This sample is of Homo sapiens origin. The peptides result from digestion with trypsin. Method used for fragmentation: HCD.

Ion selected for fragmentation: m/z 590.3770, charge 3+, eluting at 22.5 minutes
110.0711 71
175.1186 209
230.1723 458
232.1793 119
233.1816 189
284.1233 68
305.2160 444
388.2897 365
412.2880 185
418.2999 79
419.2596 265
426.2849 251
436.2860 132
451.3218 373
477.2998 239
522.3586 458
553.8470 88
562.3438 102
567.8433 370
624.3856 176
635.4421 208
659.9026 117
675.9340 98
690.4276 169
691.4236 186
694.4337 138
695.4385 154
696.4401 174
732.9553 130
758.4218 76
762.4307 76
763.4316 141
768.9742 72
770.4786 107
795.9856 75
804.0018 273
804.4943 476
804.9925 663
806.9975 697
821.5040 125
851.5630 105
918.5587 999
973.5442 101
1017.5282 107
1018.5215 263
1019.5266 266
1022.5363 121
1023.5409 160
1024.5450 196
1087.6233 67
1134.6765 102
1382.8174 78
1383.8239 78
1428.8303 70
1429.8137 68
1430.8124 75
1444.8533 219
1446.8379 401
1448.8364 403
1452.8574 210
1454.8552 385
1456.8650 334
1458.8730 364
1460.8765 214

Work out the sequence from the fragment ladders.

Neutral mass 1768.109 Da (precursor m/z 590.3770, 3+).

The y series goes from the C-terminus, and its starting value is water plus a proton (19.018):
y1 451.3218: +432.3040 = K(+304.21)
y2 522.3586: +71.0368 = A
y3 635.4421: +113.0835 = L/I
y ion 821.5040: +186.0619 = a gap that fits W, or A + D, or E + G (order open)
y ion 918.5587: +97.0547 = P
Subtracting the last y ion from MH+: 850.56 = a gap that fits K(+304.21) + N, after taking off the terminal +304.21 (order open)

Beginning at a proton (1.007), read the b ions from the N-terminus:
b1 419.2596: +418.2523 = N with the terminal +304.21
b2 851.5630: +432.3034 = K(+304.21)
b ion 1134.6765: +283.1135 = a gap that fits P + W (order open)
The gap from the last b ion to the whole peptide (MH+, less water) is 616.43, which corresponds to an open gap

The steps fix (tmtpro)-NK(tmtpro)P[186.0619 Da]LAK(tmtpro), where a mass stands for residues that they leave open. Each L may be isoleucine.

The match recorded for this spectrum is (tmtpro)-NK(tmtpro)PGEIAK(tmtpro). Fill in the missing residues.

The gap of 186.0619 is GE, calculated 186.064.
Peptide mass: 1768.103 Da (calculated).

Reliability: almost certain, 99%
Fragment ions:
451.3218 y1
522.3586 y2
635.4421 y3
821.5040 y5
918.5587 y6
675.9340 y7++
419.2596 b1
851.5630 b2
426.2849 b2++
1134.6765 b5
567.8433 b5++
624.3856 b6++
659.9026 b7++
284.1233 internal PGE
305.2160 whole tag